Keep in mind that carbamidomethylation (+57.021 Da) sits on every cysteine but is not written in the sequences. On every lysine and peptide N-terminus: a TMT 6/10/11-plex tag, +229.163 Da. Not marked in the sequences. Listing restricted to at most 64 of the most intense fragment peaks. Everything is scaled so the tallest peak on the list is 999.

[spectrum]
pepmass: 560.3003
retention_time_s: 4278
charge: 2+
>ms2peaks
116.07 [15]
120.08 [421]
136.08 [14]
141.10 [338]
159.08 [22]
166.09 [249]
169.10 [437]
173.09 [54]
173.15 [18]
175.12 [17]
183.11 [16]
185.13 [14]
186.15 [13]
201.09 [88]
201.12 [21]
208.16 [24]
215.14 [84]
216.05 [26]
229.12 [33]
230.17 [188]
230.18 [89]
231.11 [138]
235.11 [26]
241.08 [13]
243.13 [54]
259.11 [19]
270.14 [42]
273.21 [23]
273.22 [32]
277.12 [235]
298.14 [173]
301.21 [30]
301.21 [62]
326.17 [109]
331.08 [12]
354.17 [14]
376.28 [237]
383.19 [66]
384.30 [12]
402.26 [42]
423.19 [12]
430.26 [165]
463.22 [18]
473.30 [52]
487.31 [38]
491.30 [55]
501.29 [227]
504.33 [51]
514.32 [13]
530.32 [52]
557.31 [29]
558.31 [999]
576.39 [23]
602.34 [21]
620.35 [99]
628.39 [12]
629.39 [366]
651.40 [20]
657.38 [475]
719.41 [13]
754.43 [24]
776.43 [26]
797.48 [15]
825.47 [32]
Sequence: AEAGVPAEF (confidence 99%)
Precursor mass error: +4.4 ppm | Share of listed intensity explained: 74% | Source protein: Filamin-A (FLNA, P21333) | Location: 2251-2259 | Organism: Homo sapiens | Observed mass: 1118.586 Da | Residues whose order the peaks leave open: none
Peak assignments: 558.31 b_4; 657.38 b_5; 169.10 PA internal; 120.08 imm. F; 629.39 a_5; 141.10 PA-CO internal; 166.09 y_1; 277.12 y_2-H2O; 501.29 b_3; 230.17 tag ion; 298.14 PAE internal; 430.26 b_2; 201.09 EA internal; 173.09 EA-CO internal; 530.32 a_4; 473.30 a_3; 402.26 a_2; 825.47 b_7; 301.21 b_1; 754.43 b_6; 273.21 a_1; 463.22 y_4; 797.48 a_7

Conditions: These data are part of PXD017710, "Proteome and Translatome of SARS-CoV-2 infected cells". The sample comes from Homo sapiens. Sample conditions: run type: fraction series; material: cells; fraction: 1. Digested with trypsin. Instrument: Q Exactive HF (fragmentation by HCD).